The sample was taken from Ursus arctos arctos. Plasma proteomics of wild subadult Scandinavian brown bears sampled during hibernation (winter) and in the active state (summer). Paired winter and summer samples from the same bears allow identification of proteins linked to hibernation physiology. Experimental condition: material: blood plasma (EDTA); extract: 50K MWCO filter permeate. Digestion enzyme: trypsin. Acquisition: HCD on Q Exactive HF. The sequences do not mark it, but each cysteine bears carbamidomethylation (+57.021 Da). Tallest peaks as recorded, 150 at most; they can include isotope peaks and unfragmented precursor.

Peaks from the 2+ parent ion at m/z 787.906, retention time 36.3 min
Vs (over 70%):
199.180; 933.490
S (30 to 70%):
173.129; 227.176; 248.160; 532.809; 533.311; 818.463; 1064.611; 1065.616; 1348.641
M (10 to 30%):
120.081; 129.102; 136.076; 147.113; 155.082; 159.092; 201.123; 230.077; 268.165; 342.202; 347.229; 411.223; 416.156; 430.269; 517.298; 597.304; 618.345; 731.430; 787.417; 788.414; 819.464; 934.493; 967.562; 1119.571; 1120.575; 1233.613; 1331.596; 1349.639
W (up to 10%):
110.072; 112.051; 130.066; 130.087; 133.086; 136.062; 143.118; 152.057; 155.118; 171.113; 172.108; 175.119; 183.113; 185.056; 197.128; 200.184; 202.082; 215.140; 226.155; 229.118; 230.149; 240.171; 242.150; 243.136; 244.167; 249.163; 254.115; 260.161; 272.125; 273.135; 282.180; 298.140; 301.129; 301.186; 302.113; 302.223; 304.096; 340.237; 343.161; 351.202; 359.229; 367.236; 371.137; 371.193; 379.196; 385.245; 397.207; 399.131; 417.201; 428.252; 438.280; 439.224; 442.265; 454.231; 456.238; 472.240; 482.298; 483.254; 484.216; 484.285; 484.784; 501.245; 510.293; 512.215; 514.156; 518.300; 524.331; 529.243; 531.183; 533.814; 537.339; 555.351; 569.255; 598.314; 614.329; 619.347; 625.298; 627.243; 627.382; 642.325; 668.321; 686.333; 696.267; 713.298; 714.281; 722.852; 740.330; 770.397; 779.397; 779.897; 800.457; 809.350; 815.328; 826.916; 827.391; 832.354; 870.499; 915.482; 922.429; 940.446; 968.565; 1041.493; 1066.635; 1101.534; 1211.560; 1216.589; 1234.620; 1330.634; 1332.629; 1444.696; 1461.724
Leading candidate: LLDNWDSLTST[Dehydrated]VTK
Estimated confidence: 80%
Other contenders: LLDNWDSLTS[Dehydrated]TVTK, probability 10%
The fragments leave the site open.
Fragment assignments under the best match: 147.113 y1, 248.160 y2, 347.229 y3, 430.269 y4, 517.298 y5, 618.345 y6, 731.430 y7, 818.463 y8, 933.490 y9, 1119.571 y10, 1233.613 y11, 1348.641 y12, 1461.724 y13, 227.176 b2, 342.202 b3, 642.325 b5, 129.102 y1-H2O, 130.087 y1-NH3, 230.149 y2-H2O, 800.457 y8-H2O, 915.482 y9-H2O, 1216.589 y11-NH3, 1330.634 y12-H2O, 1444.696 y13-NH3, 722.852 y13-NH3++, 625.298 b5-NH3, 740.330 b6-NH3, 940.446 b8-NH3, 1041.493 b9-NH3, 1211.560 b11-NH3, 199.180 a2, 614.329 a5, 779.397 p-NH3++, 155.118 internal-T[Dehydrated]V-CO, 173.129 internal-SL-CO, 183.113 internal-T[Dehydrated]V, 197.128 internal-LT-H2O, 201.123 internal-SL, 202.082 internal-DN-CO, 215.140 internal-LT, 229.118 internal-LD, 230.077 internal-DN, 254.115 internal-TST[Dehydrated]-H2O, 272.125 internal-TST[Dehydrated], 273.135 internal-NW-CO, 301.129 internal-NW, 302.113 internal-WD, 343.161 internal-LDN, 371.193 internal-TST[Dehydrated]V, 416.156 internal-DNW, 417.201 internal-DSLT, 529.243 internal-LDNW, 531.183 internal-DNWD, 159.092 immonium W, 200.184 a2 iso1, 249.163 y2 iso1, 518.300 y5 iso1, 619.347 y6 iso1, 779.897 p-NH3++ iso1, 819.464 y8 iso1, 934.493 y9 iso1, 1120.575 y10 iso1, 1234.620 y11 iso1, 1349.639 y12 iso1